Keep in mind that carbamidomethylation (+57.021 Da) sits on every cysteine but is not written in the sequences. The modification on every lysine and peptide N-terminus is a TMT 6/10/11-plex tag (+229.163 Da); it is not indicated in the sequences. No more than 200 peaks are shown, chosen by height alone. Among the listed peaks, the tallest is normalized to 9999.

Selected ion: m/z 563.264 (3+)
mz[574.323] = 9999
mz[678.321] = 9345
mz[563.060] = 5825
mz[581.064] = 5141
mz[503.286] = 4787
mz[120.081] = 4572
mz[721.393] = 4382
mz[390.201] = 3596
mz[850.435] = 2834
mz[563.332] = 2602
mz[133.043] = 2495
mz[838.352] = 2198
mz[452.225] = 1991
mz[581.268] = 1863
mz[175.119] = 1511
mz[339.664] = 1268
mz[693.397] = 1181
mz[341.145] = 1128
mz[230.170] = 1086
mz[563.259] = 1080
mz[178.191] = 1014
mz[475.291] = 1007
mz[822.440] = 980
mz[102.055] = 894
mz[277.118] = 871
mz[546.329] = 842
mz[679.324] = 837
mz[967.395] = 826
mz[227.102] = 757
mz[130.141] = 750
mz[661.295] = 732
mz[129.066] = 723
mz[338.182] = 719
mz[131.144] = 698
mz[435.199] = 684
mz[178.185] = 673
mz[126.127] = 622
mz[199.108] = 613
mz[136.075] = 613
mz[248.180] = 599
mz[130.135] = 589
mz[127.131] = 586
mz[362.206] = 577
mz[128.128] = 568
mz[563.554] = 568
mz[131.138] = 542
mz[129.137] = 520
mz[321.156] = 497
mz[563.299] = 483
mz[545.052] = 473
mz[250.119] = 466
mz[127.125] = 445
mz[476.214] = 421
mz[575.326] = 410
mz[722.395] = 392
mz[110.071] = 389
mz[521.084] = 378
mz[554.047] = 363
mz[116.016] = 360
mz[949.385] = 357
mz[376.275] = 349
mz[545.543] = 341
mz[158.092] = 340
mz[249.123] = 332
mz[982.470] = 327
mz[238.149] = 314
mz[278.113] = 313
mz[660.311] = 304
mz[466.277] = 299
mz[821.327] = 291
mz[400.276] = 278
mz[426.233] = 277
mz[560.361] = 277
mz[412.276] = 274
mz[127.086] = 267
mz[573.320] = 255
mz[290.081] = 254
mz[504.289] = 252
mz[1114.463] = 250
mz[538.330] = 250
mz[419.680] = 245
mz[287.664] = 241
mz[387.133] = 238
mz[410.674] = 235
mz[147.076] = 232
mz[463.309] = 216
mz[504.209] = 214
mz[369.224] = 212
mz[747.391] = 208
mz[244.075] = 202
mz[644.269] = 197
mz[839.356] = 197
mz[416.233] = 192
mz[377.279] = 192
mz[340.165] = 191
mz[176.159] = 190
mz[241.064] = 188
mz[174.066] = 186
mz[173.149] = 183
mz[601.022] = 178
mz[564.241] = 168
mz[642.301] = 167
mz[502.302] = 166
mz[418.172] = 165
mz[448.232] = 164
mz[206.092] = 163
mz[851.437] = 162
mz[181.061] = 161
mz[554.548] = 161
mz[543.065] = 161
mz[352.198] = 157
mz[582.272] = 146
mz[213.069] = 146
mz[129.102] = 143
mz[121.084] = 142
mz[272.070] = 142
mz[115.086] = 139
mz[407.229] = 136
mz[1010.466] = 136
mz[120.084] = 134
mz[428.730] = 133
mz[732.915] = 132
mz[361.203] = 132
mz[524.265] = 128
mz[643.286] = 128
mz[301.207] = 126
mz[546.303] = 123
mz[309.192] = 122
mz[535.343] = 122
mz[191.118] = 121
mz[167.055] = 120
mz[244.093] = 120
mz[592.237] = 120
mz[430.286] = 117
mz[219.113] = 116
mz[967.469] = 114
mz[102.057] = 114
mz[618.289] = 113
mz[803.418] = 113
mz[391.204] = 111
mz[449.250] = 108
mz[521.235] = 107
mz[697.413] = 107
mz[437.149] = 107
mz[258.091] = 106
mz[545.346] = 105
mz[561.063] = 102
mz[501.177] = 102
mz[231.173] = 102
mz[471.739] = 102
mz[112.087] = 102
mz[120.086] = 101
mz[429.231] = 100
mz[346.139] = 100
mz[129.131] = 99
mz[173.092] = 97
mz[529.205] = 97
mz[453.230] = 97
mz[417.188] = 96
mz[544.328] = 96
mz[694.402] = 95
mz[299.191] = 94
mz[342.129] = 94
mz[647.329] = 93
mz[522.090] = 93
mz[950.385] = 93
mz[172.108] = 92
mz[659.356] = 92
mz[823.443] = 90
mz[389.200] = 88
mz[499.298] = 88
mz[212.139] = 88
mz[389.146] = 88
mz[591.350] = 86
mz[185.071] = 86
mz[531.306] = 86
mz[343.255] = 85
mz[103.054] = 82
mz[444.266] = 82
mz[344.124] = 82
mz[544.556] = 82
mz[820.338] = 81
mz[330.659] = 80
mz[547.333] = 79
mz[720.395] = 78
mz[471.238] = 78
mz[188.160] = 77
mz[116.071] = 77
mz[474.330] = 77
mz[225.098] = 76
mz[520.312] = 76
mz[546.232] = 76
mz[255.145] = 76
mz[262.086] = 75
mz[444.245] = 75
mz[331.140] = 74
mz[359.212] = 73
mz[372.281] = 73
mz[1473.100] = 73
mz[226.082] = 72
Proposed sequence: CLAFECPENYR
P(correct): 99%
Modifications: only the fixed ones | Chemical formula: C70[13C]4H111N18[15N]O22S2 | Calculated mass: 1686.7697 Da | Cleavages seen: 10 of 10 | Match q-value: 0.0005 | Protein match: Fibulin-1 (FBLN1, P23142) | Residues: 551-561 | Species: Homo sapiens | Measured neutral mass: 1686.770 Da | Residues the ladder does not order: none
Peaks accounted for:
ion	m/z
b3+	574.323
y5+	678.321
b2+	503.286
imm. F	120.081
b4+	721.393
b1+	390.201
b5+	850.435
imm. C(cam)	133.043
y6+	838.352
y3+	452.225
y4+	581.268
y1+	175.119
y5++	339.664
a4+	693.397
int PEN	341.145
tag ion	230.170
y4-H2O+	563.259
a2+	475.291
a5+	822.440
imm. E	102.055
int FE	277.118
a3+	546.329
y5+ isotope	679.324
y7+	967.395
int PE	227.102
reporter ion	130.141
y5-NH3+	661.295
y2+	338.182
reporter ion	131.144
y3-NH3+	435.199
reporter ion	126.127
int PE-CO	199.108
imm. Y	136.075
reporter ion	130.135
reporter ion	127.131
a1+	362.206
reporter ion	128.128
reporter ion	131.138
reporter ion	129.137
y2-NH3+	321.156
int NY-CO	250.119
reporter ion	127.125
b3+ isotope	575.326
b4+ isotope	722.395
y7-H2O+	949.385
y1-NH3+	158.092
int FE-CO	249.123
a6+	982.470
int NY	278.113
y5-H2O+	660.311
y6-NH3+	821.327
int EC	290.081
b2+ isotope	504.289
y8+	1114.463
y6++	419.680
int ECP	387.133
y6-H2O++	410.674
int PENY	504.209
y6+ isotope	839.356
y5++ isotope	340.165
b5+ isotope	851.437
y4+ isotope	582.272
imm. F isotope	121.084
int EC-H2O	272.070
b6+	1010.466
int AF-CO	191.118
int EN	244.093
int AF	219.113
b1+ isotope	391.204
int FEC	437.149
int CP	258.091
int CPEN	501.177
tag ion isotope	231.173
imm. R-NH3	112.087
reporter ion	129.131
y3+ isotope	453.230
a4+ isotope	694.402
y7-H2O+ isotope	950.385
a5+ isotope	823.443
y6-H2O+	820.338
y5-H2O++	330.659
a3+ isotope	547.333
int EC-CO	262.086
int EN-H2O	226.082

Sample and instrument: The specimen is from Homo sapiens. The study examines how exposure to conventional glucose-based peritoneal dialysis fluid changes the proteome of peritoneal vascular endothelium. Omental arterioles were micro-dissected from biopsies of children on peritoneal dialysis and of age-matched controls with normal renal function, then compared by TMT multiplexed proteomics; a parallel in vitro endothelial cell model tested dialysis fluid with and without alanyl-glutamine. The protease used was trypsin. Fragmentation by HCD; spectra measured on Q Exactive.